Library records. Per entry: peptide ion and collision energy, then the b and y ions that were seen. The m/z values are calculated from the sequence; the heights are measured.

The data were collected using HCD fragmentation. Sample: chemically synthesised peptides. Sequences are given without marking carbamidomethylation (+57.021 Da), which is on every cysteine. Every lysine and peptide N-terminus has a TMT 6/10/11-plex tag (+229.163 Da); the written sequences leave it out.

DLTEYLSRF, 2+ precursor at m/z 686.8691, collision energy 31
m/z 166.086 (I=60) = y1
m/z 322.187 (I=40) = y2
m/z 345.197 (I=480) = b1
m/z 409.219 (I=70) = y3
m/z 458.281 (I=180) = b2
m/z 522.303 (I=50) = y4
m/z 559.329 (I=150) = b3
m/z 604.330 (I=679) = b8^2
m/z 685.367 (I=440) = y5
m/z 688.371 (I=999) = b4
m/z 814.409 (I=100) = y6
m/z 851.435 (I=659) = b5
m/z 915.457 (I=170) = y7
m/z 964.519 (I=310) = b6
m/z 1028.541 (I=380) = y8
m/z 1051.551 (I=160) = b7

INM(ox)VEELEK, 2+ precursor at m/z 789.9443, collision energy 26
m/z 343.254 (I=999) = b1
m/z 376.276 (I=859) = y1
m/z 457.297 (I=210) = b2
m/z 505.318 (I=260) = y2
m/z 604.333 (I=170) = b3
m/z 618.402 (I=370) = y3
m/z 618.821 (I=50) = y8^2
m/z 703.401 (I=210) = b4
m/z 747.445 (I=400) = y4
m/z 832.444 (I=230) = b5
m/z 876.488 (I=450) = y5
m/z 961.486 (I=250) = b6
m/z 975.556 (I=280) = y6
m/z 1074.570 (I=110) = b7
m/z 1122.591 (I=80) = y7
m/z 1203.613 (I=360) = b8
m/z 1236.634 (I=440) = y8

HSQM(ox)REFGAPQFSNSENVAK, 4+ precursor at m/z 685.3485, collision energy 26
m/z 376.276 (I=290) = y1
m/z 447.313 (I=999) = y2
m/z 505.584 (I=70) = b11^3
m/z 546.381 (I=120) = y3
m/z 554.607 (I=50) = b12^3
m/z 609.798 (I=30) = b8^2
m/z 645.317 (I=480) = b9^2
m/z 650.642 (I=190) = b15^3
m/z 660.424 (I=210) = y4
m/z 676.854 (I=130) = y10^2
m/z 693.657 (I=50) = b16^3
m/z 731.671 (I=90) = b17^3
m/z 757.872 (I=330) = b11^2
m/z 764.694 (I=420) = b18^3
m/z 789.467 (I=60) = y5
m/z 831.406 (I=250) = b12^2
m/z 874.922 (I=150) = b13^2
m/z 876.499 (I=30) = y6
m/z 931.944 (I=130) = b14^2
m/z 1039.981 (I=100) = b16^2
m/z 1097.003 (I=130) = b17^2

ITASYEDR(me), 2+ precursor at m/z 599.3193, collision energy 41
m/z 189.135 (I=999) = y1
m/z 304.162 (I=380) = y2
m/z 343.254 (I=240) = b1
m/z 433.204 (I=20) = y3
m/z 444.302 (I=140) = b2
m/z 515.339 (I=130) = b3
m/z 596.267 (I=30) = y4
m/z 602.371 (I=230) = b4
m/z 683.299 (I=40) = y5
m/z 754.337 (I=50) = y6
m/z 765.434 (I=60) = b5
m/z 855.384 (I=120) = y7
m/z 894.477 (I=50) = b6
m/z 1009.504 (I=50) = b7

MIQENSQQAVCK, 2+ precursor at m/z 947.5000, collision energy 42
m/z 361.211 (I=999) = b1
m/z 376.276 (I=749) = y1
m/z 474.295 (I=509) = b2
m/z 536.306 (I=490) = y2
m/z 602.353 (I=350) = b3
m/z 635.375 (I=160) = y3
m/z 706.412 (I=180) = y4
m/z 731.396 (I=280) = b4
m/z 834.471 (I=80) = y5
m/z 845.439 (I=130) = b5
m/z 932.471 (I=120) = b6
m/z 962.529 (I=40) = y6
m/z 1049.561 (I=80) = y7
m/z 1060.529 (I=80) = b7
m/z 1163.604 (I=50) = y8
m/z 1188.588 (I=70) = b8
m/z 1259.625 (I=50) = b9

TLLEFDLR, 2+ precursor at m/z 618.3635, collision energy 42
m/z 175.119 (I=280) = y1
m/z 288.203 (I=999) = y2
m/z 331.218 (I=150) = b1
m/z 444.302 (I=130) = b2
m/z 550.298 (I=20) = y4
m/z 557.386 (I=80) = b3
m/z 686.429 (I=90) = b4
m/z 792.425 (I=10) = y6
m/z 833.497 (I=10) = b5
m/z 905.509 (I=10) = y7
m/z 948.524 (I=80) = b6

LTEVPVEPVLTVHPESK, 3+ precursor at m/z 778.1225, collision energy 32
m/z 343.254 (I=50) = b1
m/z 345.205 (I=67) = y4^2
m/z 376.276 (I=33) = y1
m/z 413.735 (I=200) = y5^2
m/z 444.302 (I=33) = b2
m/z 463.308 (I=100) = y2
m/z 513.793 (I=33) = y7^2
m/z 570.335 (I=33) = y8^2
m/z 573.345 (I=133) = b3
m/z 592.350 (I=83) = y3
m/z 668.395 (I=83) = y10^2
m/z 672.413 (I=433) = b4
m/z 689.403 (I=999) = y4
m/z 769.466 (I=17) = b5
m/z 822.482 (I=83) = b13^2
m/z 826.462 (I=216) = y5
m/z 830.977 (I=67) = y13^2
m/z 868.534 (I=100) = b6
m/z 925.530 (I=50) = y6
m/z 997.577 (I=383) = b7
m/z 1026.578 (I=67) = y7
m/z 1139.662 (I=17) = y8
m/z 1193.698 (I=50) = b9
m/z 1306.782 (I=17) = b10
m/z 1335.783 (I=17) = y10
m/z 1407.830 (I=17) = b11
m/z 1506.898 (I=33) = b12

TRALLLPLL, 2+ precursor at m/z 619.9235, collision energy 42
m/z 132.102 (I=70) = y1
m/z 245.186 (I=370) = y2
m/z 331.218 (I=40) = b1
m/z 336.224 (I=509) = b4^2
m/z 342.239 (I=380) = y3
m/z 392.766 (I=899) = b5^2
m/z 449.308 (I=999) = b6^2
m/z 455.323 (I=20) = y4
m/z 487.319 (I=110) = b2
m/z 497.834 (I=909) = b7^2
m/z 554.376 (I=130) = b8^2
m/z 558.356 (I=80) = b3
m/z 671.440 (I=300) = b4
m/z 784.524 (I=749) = b5
m/z 897.608 (I=500) = b6

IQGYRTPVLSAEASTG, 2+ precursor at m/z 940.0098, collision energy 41
m/z 177.087 (I=410) = y2
m/z 264.119 (I=90) = y3
m/z 343.254 (I=639) = b1
m/z 471.313 (I=360) = b2
m/z 528.334 (I=230) = b3
m/z 572.837 (I=330) = b8^2
m/z 629.379 (I=320) = b9^2
m/z 672.896 (I=639) = b10^2
m/z 691.398 (I=280) = b4
m/z 708.414 (I=579) = b11^2
m/z 772.935 (I=999) = b12^2
m/z 808.454 (I=180) = b13^2
m/z 847.499 (I=130) = b5
m/z 851.970 (I=60) = b14^2
m/z 948.546 (I=40) = b6
m/z 1045.599 (I=50) = b7
m/z 1144.668 (I=80) = b8
m/z 1188.622 (I=40) = y12
m/z 1344.784 (I=70) = b10
m/z 1408.707 (I=70) = y14
m/z 1415.821 (I=40) = b11
m/z 1536.765 (I=80) = y15
m/z 1544.863 (I=50) = b12

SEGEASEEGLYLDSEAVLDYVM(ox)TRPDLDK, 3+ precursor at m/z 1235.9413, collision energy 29
m/z 376.276 (I=999) = y1
m/z 604.387 (I=666) = y3
m/z 741.895 (I=999) = y10^2
m/z 1048.463 (I=333) = b8
m/z 1049.040 (I=666) = y16^2
m/z 1218.569 (I=666) = b10
m/z 1609.743 (I=333) = b13

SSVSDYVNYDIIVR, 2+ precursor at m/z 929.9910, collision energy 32
m/z 175.119 (I=460) = y1
m/z 274.187 (I=60) = y2
m/z 317.202 (I=240) = b1
m/z 387.271 (I=80) = y3
m/z 404.234 (I=280) = b2
m/z 500.355 (I=999) = y4
m/z 503.303 (I=270) = b3
m/z 590.335 (I=120) = b4
m/z 615.382 (I=50) = y5
m/z 705.362 (I=779) = b5
m/z 728.378 (I=10) = y12^2
m/z 778.446 (I=50) = y6
m/z 868.425 (I=300) = b6
m/z 892.489 (I=110) = y7
m/z 967.493 (I=270) = b7
m/z 991.557 (I=80) = y8
m/z 1081.536 (I=130) = b8
m/z 1154.620 (I=410) = y9
m/z 1244.600 (I=40) = b9
m/z 1269.647 (I=70) = y10
m/z 1356.679 (I=180) = y11
m/z 1359.627 (I=370) = b10
m/z 1455.748 (I=70) = y12
m/z 1472.711 (I=80) = b11
m/z 1542.780 (I=90) = y13
m/z 1585.795 (I=40) = b12
m/z 1684.863 (I=50) = b13

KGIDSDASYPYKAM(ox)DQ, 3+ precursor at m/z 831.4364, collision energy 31
m/z 147.076 (I=81) = y1
m/z 262.103 (I=61) = y2
m/z 294.218 (I=20) = b1^2
m/z 322.728 (I=20) = b2^2
m/z 379.270 (I=50) = b3^2
m/z 409.139 (I=20) = y3
m/z 436.784 (I=726) = b4^2
m/z 480.176 (I=20) = y4
m/z 480.300 (I=40) = b5^2
m/z 537.813 (I=999) = b6^2
m/z 549.279 (I=212) = y7^2
m/z 573.332 (I=394) = b7^2
m/z 587.428 (I=30) = b1
m/z 616.848 (I=919) = b8^2
m/z 630.810 (I=40) = y8^2
m/z 644.450 (I=10) = b2
m/z 698.380 (I=464) = b9^2
m/z 746.906 (I=30) = b10^2
m/z 757.534 (I=10) = b3
m/z 828.438 (I=30) = b11^2
m/z 837.434 (I=61) = y5
m/z 872.561 (I=71) = b4
m/z 1000.497 (I=40) = y6
m/z 1007.067 (I=40) = b12^2
m/z 1042.585 (I=40) = b13^2
m/z 1074.620 (I=61) = b6
m/z 1097.550 (I=212) = y7
m/z 1145.657 (I=40) = b7
m/z 1232.689 (I=101) = b8
m/z 1260.613 (I=10) = y8
m/z 1347.645 (I=10) = y9
m/z 1395.752 (I=61) = b9
m/z 1418.682 (I=20) = y10
m/z 1620.741 (I=10) = y12

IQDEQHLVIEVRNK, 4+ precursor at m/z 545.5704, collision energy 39
m/z 323.714 (I=20) = y3^2
m/z 343.254 (I=150) = b1
m/z 373.248 (I=689) = y4^2
m/z 376.276 (I=120) = y1
m/z 437.769 (I=60) = y5^2
m/z 446.280 (I=140) = y9^3
m/z 471.313 (I=140) = b2
m/z 490.319 (I=130) = y2
m/z 490.754 (I=340) = b6^2
m/z 494.311 (I=280) = y6^2
m/z 543.845 (I=999) = y7^2
m/z 547.296 (I=160) = b7^2
m/z 586.340 (I=539) = b3
m/z 596.830 (I=80) = b8^2
m/z 600.387 (I=949) = y8^2
m/z 602.002 (I=20) = b13^3
m/z 653.372 (I=20) = b9^2
m/z 668.917 (I=270) = y9^2
m/z 715.382 (I=310) = b4
m/z 717.893 (I=20) = b10^2
m/z 732.946 (I=20) = y10^2
m/z 745.488 (I=20) = y4
m/z 797.467 (I=10) = y11^2
m/z 843.441 (I=420) = b5
m/z 854.981 (I=20) = y12^2
m/z 874.531 (I=10) = y5
m/z 980.500 (I=20) = b6
m/z 987.615 (I=20) = y6
m/z 1086.683 (I=10) = y7

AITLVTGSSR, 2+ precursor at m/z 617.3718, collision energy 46
m/z 175.119 (I=619) = y1
m/z 262.151 (I=130) = y2
m/z 301.207 (I=999) = b1
m/z 349.183 (I=60) = y3
m/z 406.204 (I=150) = y4
m/z 414.291 (I=529) = b2
m/z 507.252 (I=130) = y5
m/z 515.339 (I=989) = b3
m/z 606.321 (I=100) = y6
m/z 628.423 (I=669) = b4
m/z 719.405 (I=100) = y7
m/z 727.492 (I=180) = b5
m/z 820.452 (I=160) = y8
m/z 828.539 (I=30) = b6
m/z 885.561 (I=20) = b7
m/z 933.536 (I=90) = y9